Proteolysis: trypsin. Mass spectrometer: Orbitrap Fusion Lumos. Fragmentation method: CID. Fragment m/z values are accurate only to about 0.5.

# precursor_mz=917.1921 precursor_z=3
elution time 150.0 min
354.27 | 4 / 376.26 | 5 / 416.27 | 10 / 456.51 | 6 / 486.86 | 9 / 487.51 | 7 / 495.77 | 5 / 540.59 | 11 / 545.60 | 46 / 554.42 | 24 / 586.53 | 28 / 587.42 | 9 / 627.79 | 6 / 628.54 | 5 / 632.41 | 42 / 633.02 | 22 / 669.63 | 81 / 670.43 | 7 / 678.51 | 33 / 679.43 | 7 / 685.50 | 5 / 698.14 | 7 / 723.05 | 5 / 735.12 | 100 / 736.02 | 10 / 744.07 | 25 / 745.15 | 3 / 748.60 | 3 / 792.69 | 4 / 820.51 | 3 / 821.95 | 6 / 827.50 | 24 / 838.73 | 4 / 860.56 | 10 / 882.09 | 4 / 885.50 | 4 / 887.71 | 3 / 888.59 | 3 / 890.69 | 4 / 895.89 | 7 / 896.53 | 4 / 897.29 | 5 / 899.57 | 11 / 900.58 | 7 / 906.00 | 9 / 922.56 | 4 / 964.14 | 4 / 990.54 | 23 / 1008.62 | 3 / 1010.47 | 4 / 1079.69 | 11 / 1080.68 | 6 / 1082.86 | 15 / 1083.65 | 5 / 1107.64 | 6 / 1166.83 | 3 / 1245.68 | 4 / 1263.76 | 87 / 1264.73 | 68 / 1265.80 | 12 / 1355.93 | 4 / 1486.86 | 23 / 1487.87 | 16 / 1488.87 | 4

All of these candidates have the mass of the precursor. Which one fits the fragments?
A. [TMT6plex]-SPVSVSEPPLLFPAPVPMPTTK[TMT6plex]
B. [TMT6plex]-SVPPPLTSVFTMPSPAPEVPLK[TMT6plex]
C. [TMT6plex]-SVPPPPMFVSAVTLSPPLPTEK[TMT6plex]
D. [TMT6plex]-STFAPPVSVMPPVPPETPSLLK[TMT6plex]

B, sequence [TMT6plex]-SVPPPLTSVFTMPSPAPEVPLK[TMT6plex]. Matching b and y ions: 2 for A, 18 for B, 4 for C and 4 for D.

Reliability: very strong
Explained peaks: 376.26 = y_1 | 586.53 = y_3 | 685.50 = y_4 | 1079.69 = y_8 | 540.59 = y_8(2+) | 1166.83 = y_9 | 1263.76 = y_10 | 632.41 = y_10(2+) | 698.14 = y_11(2+) | 748.60 = y_12(2+) | 821.95 = y_13(2+) | 416.27 = b_2 | 820.51 = b_6 | 1008.62 = b_8 | 1107.64 = b_9 | 554.42 = b_9(2+) | 1355.93 = b_11 | 678.51 = b_11(2+) | 1486.86 = b_12 | 744.07 = b_12(2+) | 1082.86 = b_19(2+) | 1245.68 = y_10-H2O | 906.00 = y_15-H2O(2+) | 990.54 = b_8-H2O | 669.63 = b_11-H2O(2+) | 735.12 = b_12-H2O(2+) | 587.42 = y_3 iso1 | 1080.68 = y_8 iso1 | 1264.73 = y_10 iso1 | 1487.87 = b_12 iso1